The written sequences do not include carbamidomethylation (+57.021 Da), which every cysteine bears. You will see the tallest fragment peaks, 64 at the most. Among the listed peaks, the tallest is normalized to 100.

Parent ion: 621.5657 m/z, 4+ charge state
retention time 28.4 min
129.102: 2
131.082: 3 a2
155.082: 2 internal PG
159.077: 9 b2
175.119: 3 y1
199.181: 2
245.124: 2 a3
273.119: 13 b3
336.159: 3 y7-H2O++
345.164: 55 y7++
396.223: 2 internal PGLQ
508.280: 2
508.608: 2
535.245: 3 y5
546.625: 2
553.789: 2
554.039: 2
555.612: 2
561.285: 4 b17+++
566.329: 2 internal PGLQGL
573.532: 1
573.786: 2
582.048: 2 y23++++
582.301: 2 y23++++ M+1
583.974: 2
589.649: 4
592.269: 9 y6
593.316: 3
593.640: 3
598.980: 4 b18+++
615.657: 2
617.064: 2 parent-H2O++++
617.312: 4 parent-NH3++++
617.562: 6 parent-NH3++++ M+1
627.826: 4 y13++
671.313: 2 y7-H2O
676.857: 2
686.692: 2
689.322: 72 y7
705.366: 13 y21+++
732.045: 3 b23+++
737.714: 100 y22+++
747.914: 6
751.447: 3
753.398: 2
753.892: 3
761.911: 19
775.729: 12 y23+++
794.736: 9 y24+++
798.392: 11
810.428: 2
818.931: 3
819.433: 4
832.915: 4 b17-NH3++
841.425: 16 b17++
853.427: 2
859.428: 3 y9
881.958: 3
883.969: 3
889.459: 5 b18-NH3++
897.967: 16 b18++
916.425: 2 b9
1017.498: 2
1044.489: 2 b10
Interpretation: TGNPGERGFQGKPGLQGLPGSTGDR
Confidence: 99%
Modifications: none
Molecular formula: C104H167N35O36
Error: +1.0 ppm
Matched intensity: 80%
Bond coverage: 14 of 24
Neutral mass: 2482.234 Da

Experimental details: Experimental condition: run type: standard. Fragmentation used: HCD. No biological sample was used; the peptides were synthesised.